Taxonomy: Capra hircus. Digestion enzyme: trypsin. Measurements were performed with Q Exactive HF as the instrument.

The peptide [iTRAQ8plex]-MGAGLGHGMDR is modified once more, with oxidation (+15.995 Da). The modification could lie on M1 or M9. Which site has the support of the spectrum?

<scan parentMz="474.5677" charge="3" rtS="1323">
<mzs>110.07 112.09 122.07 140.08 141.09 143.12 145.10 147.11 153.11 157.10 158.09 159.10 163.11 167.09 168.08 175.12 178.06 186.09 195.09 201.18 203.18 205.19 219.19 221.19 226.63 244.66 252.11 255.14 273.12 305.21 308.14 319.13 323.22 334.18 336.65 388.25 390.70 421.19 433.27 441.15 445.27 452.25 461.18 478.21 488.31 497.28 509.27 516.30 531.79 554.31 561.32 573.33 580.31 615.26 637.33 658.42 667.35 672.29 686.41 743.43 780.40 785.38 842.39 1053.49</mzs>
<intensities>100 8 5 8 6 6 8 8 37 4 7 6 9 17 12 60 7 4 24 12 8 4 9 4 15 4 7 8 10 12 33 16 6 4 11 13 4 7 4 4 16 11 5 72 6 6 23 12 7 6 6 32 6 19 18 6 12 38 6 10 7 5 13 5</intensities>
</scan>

Take y5 2+ at 308.14, y4 at 478.21 and y6 at 672.29: this evidence fits M1 and not M9. The modification lies on M1, hence [iTRAQ8plex]-M[Oxidation]GAGLGHGMDR.

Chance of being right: 0.99
Identified fragments:
  110.07 Imm-H
  112.09 Imm-R-NH3
  158.09 y1-NH3
  167.09 internal GH-CO
  175.12 y1
  186.09 internal GAG
  195.09 internal GH
  252.11 internal GHG
  273.12 y2-NH3
  308.14 y5 2+
  336.65 y6 2+
  421.19 y3
  441.15 internal HGMD
  452.25 b1
  461.18 y4-NH3
  478.21 y4
  509.27 b2
  573.33 b4-CH4SO
  580.31 b3
  615.26 y5
  637.33 b4
  672.29 y6
  785.38 y7
  842.39 y8